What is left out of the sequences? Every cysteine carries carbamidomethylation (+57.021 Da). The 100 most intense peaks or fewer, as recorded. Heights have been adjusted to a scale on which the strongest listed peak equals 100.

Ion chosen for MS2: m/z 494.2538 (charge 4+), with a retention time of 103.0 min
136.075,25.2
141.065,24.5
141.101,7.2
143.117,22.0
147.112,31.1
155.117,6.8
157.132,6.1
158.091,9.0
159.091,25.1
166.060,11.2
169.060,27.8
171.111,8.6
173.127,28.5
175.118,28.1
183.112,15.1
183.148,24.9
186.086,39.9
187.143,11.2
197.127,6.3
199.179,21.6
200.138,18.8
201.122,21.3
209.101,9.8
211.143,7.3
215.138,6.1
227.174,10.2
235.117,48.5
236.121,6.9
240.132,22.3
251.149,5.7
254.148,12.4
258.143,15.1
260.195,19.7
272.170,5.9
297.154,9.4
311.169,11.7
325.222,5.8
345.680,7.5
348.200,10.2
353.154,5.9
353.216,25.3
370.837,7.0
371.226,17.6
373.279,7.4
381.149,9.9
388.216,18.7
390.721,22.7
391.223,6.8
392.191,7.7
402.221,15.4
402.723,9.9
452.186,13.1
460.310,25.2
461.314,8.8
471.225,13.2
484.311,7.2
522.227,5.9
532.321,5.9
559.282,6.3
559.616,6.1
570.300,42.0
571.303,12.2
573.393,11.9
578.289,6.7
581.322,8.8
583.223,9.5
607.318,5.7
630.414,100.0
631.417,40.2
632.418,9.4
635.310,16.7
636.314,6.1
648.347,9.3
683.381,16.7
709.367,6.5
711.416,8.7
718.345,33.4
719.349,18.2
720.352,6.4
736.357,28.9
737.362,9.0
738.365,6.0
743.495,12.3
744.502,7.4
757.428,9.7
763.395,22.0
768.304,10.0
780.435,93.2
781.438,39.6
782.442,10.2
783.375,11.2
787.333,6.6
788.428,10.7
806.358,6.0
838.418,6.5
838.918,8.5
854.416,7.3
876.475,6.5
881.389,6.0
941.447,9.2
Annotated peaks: 175.118 y1 +R, 570.300 y4 +TFF, 683.381 y5 +I, 780.435 y6 +P, 390.721 y6(2+), 648.347 y11(2+), 838.418 y15(2+), 559.282 y15(3+), 186.086 b2 +AN, 881.389 b9, 169.060 b2-17, 158.091 a2, 381.149 int GDAH, 391.223 y6(2+) isotope, 559.616 y15(3+) isotope, 571.303 y4 isotope, 781.438 y6 isotope, 782.442 y6 2nd isotope, 838.918 y15(2+) isotope
Match: ANIGDAHAMGQKPITFFR [secure, 99%]
Elemental formula: C88H136N26O24S
Calculated mass: 1972.9942 Da
Precursor error: -4.1 ppm
Matched intensity: 25%
Measured neutral mass: 1972.986 Da
Order taken from the database: A1-N2, G4-H7, A8-M9, G10-K12, T15-F17

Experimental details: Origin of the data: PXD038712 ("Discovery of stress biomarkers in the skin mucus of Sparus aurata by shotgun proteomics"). The sample was taken from Sparus aurata. The sample: material: skin mucus; treatment: repeated net-handling. The enzyme used for digestion was trypsin. Instrument | Q Exactive.